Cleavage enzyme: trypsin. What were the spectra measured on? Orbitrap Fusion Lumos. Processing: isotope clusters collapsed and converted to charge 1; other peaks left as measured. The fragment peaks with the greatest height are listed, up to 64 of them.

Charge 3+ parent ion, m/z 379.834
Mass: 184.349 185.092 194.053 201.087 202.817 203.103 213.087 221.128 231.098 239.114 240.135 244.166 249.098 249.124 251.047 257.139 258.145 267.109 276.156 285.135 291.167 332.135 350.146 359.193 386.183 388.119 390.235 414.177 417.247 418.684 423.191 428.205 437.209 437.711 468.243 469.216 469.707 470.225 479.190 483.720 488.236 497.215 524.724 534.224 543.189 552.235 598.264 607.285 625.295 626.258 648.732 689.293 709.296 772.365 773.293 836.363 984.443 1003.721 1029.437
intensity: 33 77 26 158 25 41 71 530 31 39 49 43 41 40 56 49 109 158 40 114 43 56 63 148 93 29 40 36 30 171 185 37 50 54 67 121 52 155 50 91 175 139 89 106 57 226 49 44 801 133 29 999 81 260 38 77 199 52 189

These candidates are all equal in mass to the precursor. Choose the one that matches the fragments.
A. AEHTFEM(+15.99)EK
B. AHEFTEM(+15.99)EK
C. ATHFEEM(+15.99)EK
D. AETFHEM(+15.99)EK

Answer: D (AETFHEM(+15.99)EK). Number of matched b and y ions: 5 for A, 3 for B, 3 for C and 7 for D.

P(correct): 0.99
Ion assignments: 201.09 b2; 258.15 y2-H2O; 276.16 y2; 359.19 y3-CH4SO; 386.18 int TFH; 414.18 int FHE; 418.68 y6^2; 423.19 y3; 488.24 y4-CH4SO; 524.72 y8-H2O^2; 534.22 y4-H2O; 543.19 int HEM(+15.99)E; 552.24 y4; 625.30 y5-CH4SO; 689.29 y5; 772.37 y6-CH4SO; 836.36 y6